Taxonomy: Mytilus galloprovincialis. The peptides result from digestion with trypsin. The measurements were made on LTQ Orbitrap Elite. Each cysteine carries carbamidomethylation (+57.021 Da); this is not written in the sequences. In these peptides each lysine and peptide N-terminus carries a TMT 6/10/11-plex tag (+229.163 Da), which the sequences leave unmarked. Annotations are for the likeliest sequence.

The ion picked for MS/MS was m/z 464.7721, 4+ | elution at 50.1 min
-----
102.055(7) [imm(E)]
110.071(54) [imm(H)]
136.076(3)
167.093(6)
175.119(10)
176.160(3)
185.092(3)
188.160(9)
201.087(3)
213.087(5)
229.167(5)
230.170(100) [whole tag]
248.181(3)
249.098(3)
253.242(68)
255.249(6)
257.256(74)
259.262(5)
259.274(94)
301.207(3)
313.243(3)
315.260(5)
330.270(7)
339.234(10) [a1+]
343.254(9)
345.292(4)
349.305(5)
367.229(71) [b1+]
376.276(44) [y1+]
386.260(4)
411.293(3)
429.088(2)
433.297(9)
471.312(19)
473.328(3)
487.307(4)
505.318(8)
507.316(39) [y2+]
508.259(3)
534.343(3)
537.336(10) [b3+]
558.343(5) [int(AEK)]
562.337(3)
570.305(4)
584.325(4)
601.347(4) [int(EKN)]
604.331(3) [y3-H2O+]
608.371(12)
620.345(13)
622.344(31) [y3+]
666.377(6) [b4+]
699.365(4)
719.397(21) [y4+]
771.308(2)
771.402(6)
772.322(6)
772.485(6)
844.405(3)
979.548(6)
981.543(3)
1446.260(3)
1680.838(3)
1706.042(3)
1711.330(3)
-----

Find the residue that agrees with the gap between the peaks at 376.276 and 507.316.
Observed 131.040, residue mass 131.040, matched to methionine (M).

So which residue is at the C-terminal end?
K = lysine.

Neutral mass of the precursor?
1855.059 Da = 4 × (m/z − 1.00728).

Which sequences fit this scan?
HVAEKNPDMK
Assignment confidence: firm
Lower-ranked matches: -

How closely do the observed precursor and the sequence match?
The calculated m/z is 464.7721, so the error is -0.1 ppm.

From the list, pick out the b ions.
b1, b3 and b4.

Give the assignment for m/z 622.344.
m/z 622.344 is labelled y3+, which refers to the last 3 residues (DMK), charge 1+.

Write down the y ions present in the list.
y1, y2, y3 and y4.